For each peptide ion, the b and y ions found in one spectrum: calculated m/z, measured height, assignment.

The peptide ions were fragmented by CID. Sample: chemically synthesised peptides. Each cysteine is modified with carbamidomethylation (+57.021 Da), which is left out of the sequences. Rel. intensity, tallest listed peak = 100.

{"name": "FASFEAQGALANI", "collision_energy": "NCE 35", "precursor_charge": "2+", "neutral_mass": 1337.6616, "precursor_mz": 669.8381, "masses": [219.113, 306.145, 317.182, 453.213, 501.303, 558.325, 582.256, 653.293, 686.383, 757.420, 781.352, 838.373, 886.463, 909.410, 1022.494, 1033.531, 1093.531, 1120.563], "heights": [3, 7, 22, 9, 13, 84, 54, 52, 49, 59, 100, 14, 17, 4, 83, 9, 1, 10], "label": ["b2", "b3", "y3", "b4", "y5", "y6", "b5", "b6", "y7", "y8", "b7", "b8", "y9", "b9", "b10", "y10", "b11", "y11"]}

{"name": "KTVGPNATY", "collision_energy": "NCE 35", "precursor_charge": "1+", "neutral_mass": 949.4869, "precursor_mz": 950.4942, "masses": [283.129, 354.166, 386.240, 468.209, 483.293, 565.262, 597.336, 622.283, 668.373, 721.352, 769.420, 822.399], "heights": [8, 2, 4, 3, 3, 54, 16, 100, 51, 57, 95, 49], "label": ["y2", "y3", "b4", "y4", "b5", "y5", "b6", "y6", "b7", "y7", "b8", "y8"]}

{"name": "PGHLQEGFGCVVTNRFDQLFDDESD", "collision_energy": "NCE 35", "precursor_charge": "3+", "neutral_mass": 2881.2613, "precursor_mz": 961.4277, "masses": [331.666, 350.119, 360.177, 405.224, 433.711, 462.222, 465.146, 533.283, 580.173, 591.772, 641.306, 662.326, 691.830, 719.347, 727.242, 748.851, 750.815, 801.339, 826.902, 840.326, 850.874, 866.416, 900.408, 923.437, 968.384, 980.423, 1008.934, 1021.979, 1078.521, 1082.468, 1083.411, 1110.979, 1152.055, 1175.500, 1182.536, 1209.568, 1230.480, 1239.529, 1267.082, 1281.604, 1296.071, 1331.603, 1364.601, 1375.119, 1382.652, 1386.581, 1393.112, 1496.695, 1500.624, 1601.671, 1700.740], "heights": [2, 2, 4, 2, 1, 1, 3, 6, 6, 5, 6, 4, 5, 8, 14, 4, 2, 6, 25, 18, 10, 17, 30, 18, 2, 3, 2, 49, 100, 3, 11, 6, 97, 2, 10, 36, 7, 6, 30, 7, 1, 36, 2, 1, 2, 3, 1, 2, 2, 5, 1], "label": ["b6^2", "y3", "b7^2", "b4", "b8^2", "b9^2", "y4", "b5", "y5", "b11^2", "b12^2", "b6", "b13^2", "b7", "y6", "b14^2", "y12^2", "y13^2", "b15^2", "y7", "y14^2", "b8", "y15^2", "b9", "y8", "y16^2", "y17^2", "b18^2", "b19^2", "y18^2", "y9", "y19^2", "b20^2", "y20^2", "b11", "b21^2", "y10", "y21^2", "b22^2", "b12", "y22^2", "b23^2", "y23^2", "b24^2", "b13", "y11", "y24^2", "b14", "y12", "y13", "y14"]}

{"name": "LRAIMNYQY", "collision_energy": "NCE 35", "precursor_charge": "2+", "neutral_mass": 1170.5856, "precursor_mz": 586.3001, "masses": [182.081, 270.192, 293.181, 310.140, 341.230, 431.734, 454.314, 473.203, 495.763, 699.397, 718.286, 862.460, 902.408, 990.519], "heights": [11, 5, 13, 20, 3, 26, 26, 18, 100, 27, 10, 26, 3, 32], "label": ["y1", "b2", "b5^2", "y2", "b3", "b7^2", "b4", "y3", "b8^2", "b6", "y5", "b7", "y7", "b8"]}

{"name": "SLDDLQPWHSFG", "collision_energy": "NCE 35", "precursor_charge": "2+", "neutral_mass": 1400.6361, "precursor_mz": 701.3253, "masses": [201.123, 310.140, 316.150, 429.698, 431.177, 447.199, 544.261, 590.275, 601.267, 633.278, 657.809, 663.809, 672.320, 730.331, 769.373, 858.389, 955.452, 971.473, 1086.500, 1092.511, 1179.543, 1201.527], "heights": [1, 2, 4, 2, 5, 4, 12, 2, 5, 8, 8, 38, 48, 100, 2, 12, 3, 5, 3, 4, 2, 6], "label": ["b2", "y3", "b3", "y7^2", "b4", "y4", "b5", "b10^2", "y10^2", "y5", "y11^2", "b11^2", "b6", "y6", "b7", "y7", "b8", "y8", "y9", "b9", "b10", "y10"]}

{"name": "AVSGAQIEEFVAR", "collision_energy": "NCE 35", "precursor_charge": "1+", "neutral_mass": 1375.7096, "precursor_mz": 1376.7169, "masses": [492.293, 514.262, 621.336, 627.346, 750.378, 756.389, 863.462, 885.431, 991.521, 1032.500, 1062.558, 1119.579, 1131.568, 1202.605, 1206.611, 1305.680], "heights": [62, 7, 100, 13, 13, 10, 20, 14, 10, 31, 21, 43, 14, 7, 28, 9], "label": ["y4", "b6", "y5", "b7", "y6", "b8", "y7", "b9", "y8", "b10", "y9", "y10", "b11", "b12", "y11", "y12"]}

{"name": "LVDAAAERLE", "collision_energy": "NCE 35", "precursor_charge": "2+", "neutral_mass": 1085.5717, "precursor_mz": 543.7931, "masses": [213.160, 261.145, 328.187, 344.685, 380.203, 399.224, 413.725, 417.246, 437.717, 470.261, 487.251, 617.325, 670.341, 688.362, 759.400, 826.442, 874.427, 939.526, 973.495], "heights": [19, 16, 32, 3, 3, 26, 32, 24, 5, 49, 9, 74, 14, 43, 32, 38, 100, 30, 5], "label": ["b2", "y2", "b3", "y6^2", "y7^2", "b4", "b8^2", "y3", "y8^2", "b5", "y9^2", "y5", "b7", "y6", "y7", "b8", "y8", "b9", "y9"]}

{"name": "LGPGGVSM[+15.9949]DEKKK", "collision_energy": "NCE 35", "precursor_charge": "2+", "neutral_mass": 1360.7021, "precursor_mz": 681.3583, "masses": [268.166, 275.208, 382.208, 403.303, 441.223, 481.277, 490.758, 532.345, 547.779, 568.309, 596.306, 608.306, 624.816, 647.372, 715.344, 794.408, 830.371, 881.440, 959.414, 980.508, 1037.530, 1087.509, 1094.551, 1191.604, 1215.604], "heights": [10, 4, 2, 7, 2, 17, 5, 23, 29, 4, 100, 24, 32, 7, 4, 10, 16, 24, 5, 2, 1, 20, 59, 2, 7], "label": ["b3", "y2", "b5", "y3", "y7^2", "b6", "y8^2", "y4", "y10^2", "b7", "y11^2", "b12^2", "y12^2", "y5", "b8", "y6", "b9", "y7", "b10", "y8", "y9", "b11", "y10", "y11", "b12"]}

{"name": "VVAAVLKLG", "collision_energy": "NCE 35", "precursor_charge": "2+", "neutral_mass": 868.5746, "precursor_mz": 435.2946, "masses": [189.123, 199.144, 270.181, 317.218, 336.226, 341.218, 385.760, 397.779, 430.302, 529.371, 553.371, 600.408, 671.445, 681.466, 794.550], "heights": [7, 14, 4, 4, 2, 11, 2, 100, 4, 6, 6, 5, 31, 12, 2], "label": ["y2", "b2", "b3", "y3", "y7^2", "b4", "y8^2", "b8^2", "y4", "y5", "b6", "y6", "y7", "b7", "b8"]}

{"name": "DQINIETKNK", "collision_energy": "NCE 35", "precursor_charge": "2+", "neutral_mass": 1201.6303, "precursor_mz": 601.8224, "masses": [244.093, 261.156, 357.177, 389.251, 423.738, 471.220, 480.280, 490.298, 528.770, 544.309, 584.304, 619.341, 713.346, 732.425, 814.394, 846.468, 942.489, 959.552, 1056.532], "heights": [63, 13, 16, 5, 2, 17, 35, 35, 2, 100, 46, 40, 9, 31, 6, 97, 15, 50, 12], "label": ["b2", "y2", "b3", "y3", "y7^2", "b4", "y8^2", "y4", "b9^2", "y9^2", "b5", "y5", "b6", "y6", "b7", "y7", "b8", "y8", "b9"]}

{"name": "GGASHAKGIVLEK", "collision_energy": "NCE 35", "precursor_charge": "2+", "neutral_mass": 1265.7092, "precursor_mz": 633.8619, "masses": [276.155, 389.239, 390.212, 410.178, 429.276, 439.746, 481.215, 488.308, 496.288, 497.806, 541.322, 560.809, 576.840, 601.392, 605.351, 609.310, 658.413, 666.332, 779.416, 786.508, 857.545, 878.484, 991.568, 994.604, 1081.636, 1120.611], "heights": [18, 45, 9, 32, 5, 14, 68, 50, 27, 68, 50, 77, 41, 95, 45, 73, 64, 9, 59, 68, 82, 100, 91, 18, 5, 68], "label": ["y2", "y3", "b9^2", "b5", "y8^2", "b10^2", "b6", "y4", "b11^2", "y9^2", "y10^2", "b12^2", "y11^2", "y5", "y12^2", "b7", "y6", "b8", "b9", "y7", "y8", "b10", "b11", "y9", "y10", "b12"]}